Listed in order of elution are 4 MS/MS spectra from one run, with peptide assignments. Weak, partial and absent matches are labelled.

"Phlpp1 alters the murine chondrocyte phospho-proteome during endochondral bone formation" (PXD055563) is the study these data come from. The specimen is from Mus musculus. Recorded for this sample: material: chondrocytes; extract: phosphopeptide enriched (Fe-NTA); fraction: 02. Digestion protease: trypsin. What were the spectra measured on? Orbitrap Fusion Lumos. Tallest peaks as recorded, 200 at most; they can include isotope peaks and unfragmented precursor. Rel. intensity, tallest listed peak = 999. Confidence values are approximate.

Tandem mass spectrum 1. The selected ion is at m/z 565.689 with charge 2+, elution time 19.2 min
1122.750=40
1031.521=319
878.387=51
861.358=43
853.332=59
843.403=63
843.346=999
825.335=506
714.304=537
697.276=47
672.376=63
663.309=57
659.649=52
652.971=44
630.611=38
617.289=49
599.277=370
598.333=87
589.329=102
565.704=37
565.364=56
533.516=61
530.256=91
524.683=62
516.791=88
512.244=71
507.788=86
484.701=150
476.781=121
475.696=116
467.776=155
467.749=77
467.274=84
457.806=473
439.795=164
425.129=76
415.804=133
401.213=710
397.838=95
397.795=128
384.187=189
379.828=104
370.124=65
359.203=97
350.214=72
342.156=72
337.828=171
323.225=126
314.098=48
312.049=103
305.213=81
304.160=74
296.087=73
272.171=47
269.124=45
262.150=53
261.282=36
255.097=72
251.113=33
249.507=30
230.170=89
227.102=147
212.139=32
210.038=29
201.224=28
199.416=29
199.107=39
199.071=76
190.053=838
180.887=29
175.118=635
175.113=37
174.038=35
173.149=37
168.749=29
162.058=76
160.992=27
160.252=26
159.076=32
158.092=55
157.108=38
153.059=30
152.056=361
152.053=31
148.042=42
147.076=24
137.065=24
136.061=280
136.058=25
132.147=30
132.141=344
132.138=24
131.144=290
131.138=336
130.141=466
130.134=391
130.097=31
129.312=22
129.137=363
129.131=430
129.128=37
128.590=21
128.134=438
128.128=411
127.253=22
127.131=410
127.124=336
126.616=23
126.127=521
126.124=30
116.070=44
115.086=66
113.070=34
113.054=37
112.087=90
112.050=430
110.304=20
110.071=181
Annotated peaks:
175.118 y1
304.160 y2
401.213 y3
530.256 y4
190.053 b1
157.108 y1-H2O
158.092 y1-NH3
384.187 y3-NH3
512.244 y4-H2O
599.277 y5-H3PO4
714.304 y6-H3PO4
843.346 y7-H3PO4
255.097 b2-CH4SO
370.124 b3-CH4SO
162.058 a1
112.087 imm R-NH3
126.124 reporter ion
126.127 reporter ion
127.124 reporter ion
127.131 reporter ion
128.128 reporter ion
128.134 reporter ion
129.128 reporter ion
129.131 reporter ion
129.137 reporter ion
130.134 reporter ion
130.141 reporter ion
131.138 reporter ion
131.144 reporter ion
132.138 reporter ion
132.141 reporter ion
132.147 reporter ion
Possible identities:
  (ac)-M(ox)EDS(ph)EPER [0.99]
Intensity explained: 57%; Protein match: Probable ATP-dependent RNA helicase DDX41 (Ddx41, Q91VN6)

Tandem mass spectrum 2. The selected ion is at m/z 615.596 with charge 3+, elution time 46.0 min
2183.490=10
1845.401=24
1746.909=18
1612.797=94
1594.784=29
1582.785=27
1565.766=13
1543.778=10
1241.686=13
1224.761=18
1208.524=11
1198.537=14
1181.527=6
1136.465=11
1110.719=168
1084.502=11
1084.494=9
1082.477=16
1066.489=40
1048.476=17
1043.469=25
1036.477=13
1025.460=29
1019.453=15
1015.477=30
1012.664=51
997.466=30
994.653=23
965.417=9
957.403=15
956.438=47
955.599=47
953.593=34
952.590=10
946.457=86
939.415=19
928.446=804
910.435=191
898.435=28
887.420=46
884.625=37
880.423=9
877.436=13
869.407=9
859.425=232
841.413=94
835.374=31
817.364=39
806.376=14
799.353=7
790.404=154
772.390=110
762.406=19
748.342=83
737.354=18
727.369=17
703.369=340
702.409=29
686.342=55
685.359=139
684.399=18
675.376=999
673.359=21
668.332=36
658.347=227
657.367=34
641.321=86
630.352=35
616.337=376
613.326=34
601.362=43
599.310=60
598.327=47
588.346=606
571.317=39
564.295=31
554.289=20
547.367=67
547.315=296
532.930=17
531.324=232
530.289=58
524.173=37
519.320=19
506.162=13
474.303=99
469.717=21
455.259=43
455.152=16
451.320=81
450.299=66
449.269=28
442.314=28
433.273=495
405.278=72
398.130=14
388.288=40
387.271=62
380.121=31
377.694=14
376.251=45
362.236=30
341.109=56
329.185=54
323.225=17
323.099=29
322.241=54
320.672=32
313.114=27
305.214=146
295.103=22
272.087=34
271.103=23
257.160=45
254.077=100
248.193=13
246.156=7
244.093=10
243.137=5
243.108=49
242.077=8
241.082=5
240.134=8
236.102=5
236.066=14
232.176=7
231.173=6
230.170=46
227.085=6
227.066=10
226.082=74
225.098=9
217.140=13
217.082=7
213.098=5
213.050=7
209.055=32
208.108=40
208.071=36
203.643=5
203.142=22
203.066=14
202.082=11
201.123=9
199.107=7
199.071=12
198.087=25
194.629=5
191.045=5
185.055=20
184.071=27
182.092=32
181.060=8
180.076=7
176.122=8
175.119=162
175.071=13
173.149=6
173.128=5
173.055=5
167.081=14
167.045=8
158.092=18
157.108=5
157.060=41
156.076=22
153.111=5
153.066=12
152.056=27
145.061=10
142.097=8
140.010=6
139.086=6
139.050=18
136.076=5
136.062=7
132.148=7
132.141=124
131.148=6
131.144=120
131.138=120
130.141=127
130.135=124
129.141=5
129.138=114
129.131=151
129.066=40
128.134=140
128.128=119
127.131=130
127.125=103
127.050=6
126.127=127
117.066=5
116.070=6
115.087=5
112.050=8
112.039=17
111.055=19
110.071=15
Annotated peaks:
175.119 y1
387.271 y3
474.303 y4
531.324 y5
588.346 y6
675.376 y7
790.404 y8
957.403 y9
433.273 b1
547.315 b2
157.108 y1-H2O
158.092 y1-NH3
257.160 y2-NH3
571.317 y6-NH3
657.367 y7-H2O
658.347 y7-NH3
329.185 y7-H2O 2+
772.390 y8-H2O
859.425 y9-H3PO4
946.457 y10-H3PO4
530.289 b2-NH3
703.369 b4-H3PO4
405.278 a1
519.320 a2
117.066 SG-CO internal
127.050 SG-H2O internal
145.061 SG internal
157.060 SS-H2O internal
173.128 SI-CO internal
175.071 SS internal
184.071 SGG-H2O internal
185.055 DS-H2O internal
201.123 SI internal
202.082 SGG internal
203.066 DS internal
305.214 whole tag
126.127 reporter ion
127.125 reporter ion
127.131 reporter ion
128.128 reporter ion
128.134 reporter ion
129.131 reporter ion
129.138 reporter ion
129.141 reporter ion
130.135 reporter ion
130.141 reporter ion
131.138 reporter ion
131.144 reporter ion
131.148 reporter ion
132.141 reporter ion
132.148 reporter ion
176.122 y1 isotope
Possible identities:
  (tmtpro)-QNS(ph)SSS(ph)DSGGSIVR [0.45]
  (tmtpro)-QNSS(ph)SS(ph)DSGGSIVR [0.30]
  (tmtpro)-QNS(ph)SS(ph)SDSGGSIVR [0.10]
  (tmtpro)-QNSS(ph)S(ph)SDSGGSIVR [0.10]
Too few site-determining ions to place the modification firmly.
Protein match: Epidermal growth factor receptor kinase substrate 8 (Eps8, Q08509)

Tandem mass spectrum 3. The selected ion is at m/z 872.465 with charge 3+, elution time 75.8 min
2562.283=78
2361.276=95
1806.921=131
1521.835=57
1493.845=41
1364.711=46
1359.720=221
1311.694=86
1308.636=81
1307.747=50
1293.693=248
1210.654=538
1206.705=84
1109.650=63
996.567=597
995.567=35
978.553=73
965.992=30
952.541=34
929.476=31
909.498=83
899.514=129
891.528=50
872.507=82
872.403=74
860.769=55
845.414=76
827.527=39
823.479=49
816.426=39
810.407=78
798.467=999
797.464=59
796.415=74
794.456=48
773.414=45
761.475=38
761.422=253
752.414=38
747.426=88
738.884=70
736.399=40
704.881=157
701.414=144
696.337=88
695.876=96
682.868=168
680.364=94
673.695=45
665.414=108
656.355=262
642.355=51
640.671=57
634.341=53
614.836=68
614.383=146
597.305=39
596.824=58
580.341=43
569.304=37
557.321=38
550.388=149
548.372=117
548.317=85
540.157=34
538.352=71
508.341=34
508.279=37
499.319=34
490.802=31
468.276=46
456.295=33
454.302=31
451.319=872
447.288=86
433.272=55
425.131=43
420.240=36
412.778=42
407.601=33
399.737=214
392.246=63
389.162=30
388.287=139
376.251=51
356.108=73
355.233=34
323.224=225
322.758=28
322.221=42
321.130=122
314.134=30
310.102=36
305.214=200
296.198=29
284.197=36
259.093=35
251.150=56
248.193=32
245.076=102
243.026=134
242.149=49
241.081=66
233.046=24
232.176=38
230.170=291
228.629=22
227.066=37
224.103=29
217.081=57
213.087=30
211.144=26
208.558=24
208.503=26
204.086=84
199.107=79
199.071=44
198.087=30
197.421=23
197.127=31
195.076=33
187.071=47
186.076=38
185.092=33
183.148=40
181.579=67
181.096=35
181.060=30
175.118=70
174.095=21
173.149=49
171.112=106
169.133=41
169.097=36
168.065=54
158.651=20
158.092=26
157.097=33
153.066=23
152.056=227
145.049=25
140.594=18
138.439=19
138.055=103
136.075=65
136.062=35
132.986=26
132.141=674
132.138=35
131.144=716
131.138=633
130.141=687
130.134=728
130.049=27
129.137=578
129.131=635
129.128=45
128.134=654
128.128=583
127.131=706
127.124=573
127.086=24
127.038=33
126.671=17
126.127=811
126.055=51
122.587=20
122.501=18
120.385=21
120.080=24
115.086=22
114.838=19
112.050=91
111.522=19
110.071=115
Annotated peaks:
451.319 y1
614.383 y2
701.414 y3
798.467 y4
399.737 y4 2+
899.514 y5
996.567 y6
1109.650 y7
1206.705 y8
1307.747 y9
392.246 b1
412.778 b2 2+
597.305 b5 2+
1308.636 b6
810.407 b9 2+
978.553 y6-H2O
447.288 b3-H3PO4 2+
490.802 b4-H3PO4 2+
548.317 b5-H3PO4 2+
1210.654 b6-H3PO4
1311.694 b7-H3PO4
656.355 b7-H3PO4 2+
696.337 b7-H2O 2+
704.881 b8-H3PO4 2+
1521.835 b9-H3PO4
761.422 b9-H3PO4 2+
157.097 PS-CO internal
171.112 TP-CO internal
181.096 TP-H2O internal
183.148 PL-CO internal
185.092 PS internal
199.071 DT-H2O internal
199.107 TP internal
211.144 PL internal
217.081 DT internal
314.134 DTP internal
136.075 imm Y
305.214 whole tag
126.127 reporter ion
127.124 reporter ion
127.131 reporter ion
128.128 reporter ion
128.134 reporter ion
129.128 reporter ion
129.131 reporter ion
129.137 reporter ion
130.134 reporter ion
130.141 reporter ion
131.138 reporter ion
131.144 reporter ion
132.138 reporter ion
132.141 reporter ion
Possible identities:
  (tmtpro)-SK(tmtpro)S(ph)SDDTPLPTPSYK(tmtpro) [0.90]
  (tmtpro)-SK(tmtpro)SS(ph)DDTPLPTPSYK(tmtpro) [0.05]
Too few site-determining ions to place the modification firmly.
Intensity explained: 66%

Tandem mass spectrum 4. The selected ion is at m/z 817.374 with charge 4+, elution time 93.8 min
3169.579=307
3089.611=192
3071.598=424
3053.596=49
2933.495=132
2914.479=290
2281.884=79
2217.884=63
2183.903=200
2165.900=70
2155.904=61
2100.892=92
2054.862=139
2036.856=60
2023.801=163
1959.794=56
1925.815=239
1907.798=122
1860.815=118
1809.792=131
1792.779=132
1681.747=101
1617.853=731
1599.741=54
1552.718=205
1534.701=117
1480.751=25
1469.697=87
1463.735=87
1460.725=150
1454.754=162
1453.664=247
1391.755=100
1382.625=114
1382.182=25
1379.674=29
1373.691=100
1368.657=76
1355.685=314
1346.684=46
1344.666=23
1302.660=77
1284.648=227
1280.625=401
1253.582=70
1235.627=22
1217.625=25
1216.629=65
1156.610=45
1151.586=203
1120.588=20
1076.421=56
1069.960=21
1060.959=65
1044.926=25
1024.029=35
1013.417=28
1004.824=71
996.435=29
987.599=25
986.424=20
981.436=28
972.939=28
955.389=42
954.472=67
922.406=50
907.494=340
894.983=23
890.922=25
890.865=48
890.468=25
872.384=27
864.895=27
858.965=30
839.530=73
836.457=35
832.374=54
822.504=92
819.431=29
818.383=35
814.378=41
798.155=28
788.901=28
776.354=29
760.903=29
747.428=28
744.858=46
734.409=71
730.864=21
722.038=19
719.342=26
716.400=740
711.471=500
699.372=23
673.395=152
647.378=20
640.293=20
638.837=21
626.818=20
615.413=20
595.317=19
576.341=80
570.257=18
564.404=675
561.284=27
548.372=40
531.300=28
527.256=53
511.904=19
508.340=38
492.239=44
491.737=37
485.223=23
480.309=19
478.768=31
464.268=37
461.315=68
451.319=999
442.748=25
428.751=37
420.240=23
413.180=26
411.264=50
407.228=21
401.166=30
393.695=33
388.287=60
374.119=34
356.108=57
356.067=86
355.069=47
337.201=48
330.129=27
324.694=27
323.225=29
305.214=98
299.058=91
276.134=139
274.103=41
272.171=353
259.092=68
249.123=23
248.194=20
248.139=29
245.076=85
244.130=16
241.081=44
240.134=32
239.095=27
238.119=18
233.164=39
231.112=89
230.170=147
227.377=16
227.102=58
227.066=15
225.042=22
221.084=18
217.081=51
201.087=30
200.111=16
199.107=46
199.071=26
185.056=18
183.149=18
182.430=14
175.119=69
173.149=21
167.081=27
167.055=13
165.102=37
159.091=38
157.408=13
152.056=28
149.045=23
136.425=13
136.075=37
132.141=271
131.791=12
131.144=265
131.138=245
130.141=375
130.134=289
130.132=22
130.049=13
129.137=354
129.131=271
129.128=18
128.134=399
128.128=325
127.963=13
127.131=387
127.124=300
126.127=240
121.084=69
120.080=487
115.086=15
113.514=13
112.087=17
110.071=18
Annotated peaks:
451.319 y1
564.404 y2
711.471 y3
839.530 y4
461.315 b1
673.395 b3
337.201 b3 2+
836.457 b4
907.494 b5
1151.586 b7
1280.625 b8
1076.421 b15 2+
822.504 y4-NH3
819.431 b4-NH3
890.468 b5-NH3
1216.629 b8-CH4SO
776.354 b11-H3PO4 2+
1809.792 b13-H3PO4
356.108 DEE-H2O internal
374.119 DEE internal
112.087 imm R-NH3
120.080 imm F
136.075 imm Y
305.214 whole tag
126.127 reporter ion
127.124 reporter ion
127.131 reporter ion
128.128 reporter ion
128.134 reporter ion
129.128 reporter ion
129.131 reporter ion
129.137 reporter ion
130.132 reporter ion
130.134 reporter ion
130.141 reporter ion
131.138 reporter ion
131.144 reporter ion
132.141 reporter ion
121.084 imm F isotope
1217.625 b8-CH4SO isotope
Possible identities:
  (tmtpro)-RPDYAPM(ox)ESS(ph)DEEDEEFQFIK(tmtpro) [0.65]
  (tmtpro)-RPDYAPM(ox)ES(ph)SDEEDEEFQFIK(tmtpro) [0.30]
Too few site-determining ions to place the modification firmly.
Protein match: Microfibrillar-associated protein 1A (Mfap1a, C0HKD8)